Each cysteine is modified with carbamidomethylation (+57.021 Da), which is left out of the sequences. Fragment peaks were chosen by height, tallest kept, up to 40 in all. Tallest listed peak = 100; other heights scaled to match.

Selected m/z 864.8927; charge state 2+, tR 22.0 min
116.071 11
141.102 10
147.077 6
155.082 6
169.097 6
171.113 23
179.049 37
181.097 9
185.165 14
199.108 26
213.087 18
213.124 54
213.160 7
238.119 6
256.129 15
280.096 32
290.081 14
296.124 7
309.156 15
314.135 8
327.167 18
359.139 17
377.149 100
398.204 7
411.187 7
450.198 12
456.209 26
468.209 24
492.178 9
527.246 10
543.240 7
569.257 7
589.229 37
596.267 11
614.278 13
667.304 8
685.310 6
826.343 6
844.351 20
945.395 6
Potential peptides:
1. APTQESAVTPGTPDPTC: very strong
Chemical formula: C71H113N19O29S; Calculated monoisotopic mass: 1727.7672 Da; Error: +2.1 ppm; Bonds covered: 12 of 16; Measured neutral mass: 1727.771 Da
Fragment assignments: a2+ (141.102), internal-PG (155.082), b2+ (169.097), internal-AV (171.113), y1+ (179.049), internal-PT-H2O (181.097), internal-PT (199.108), internal-PD (213.087), internal-TPG-H2O (238.119), internal-TPG (256.129), y2+ (280.096), internal-TPD-H2O (296.124), internal-PTQ-H2O (309.156), internal-TPD (314.135), internal-PTQ (327.167), y3-H2O+ (359.139), y3+ (377.149), b4+ (398.204), internal-TPDP (411.187), internal-PTQE (456.209), internal-PGTPD (468.209), y4+ (492.178), b5+ (527.246), internal-PTQES (543.240), y5+ (589.229), b6-H2O+ (596.267), b6+ (614.278), b7-H2O+ (667.304), b7+ (685.310), y8-H2O+ (826.343), y8+ (844.351), y9+ (945.395)

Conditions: Species sampled: Homo sapiens. For these spectra the fragmentation method was HCD.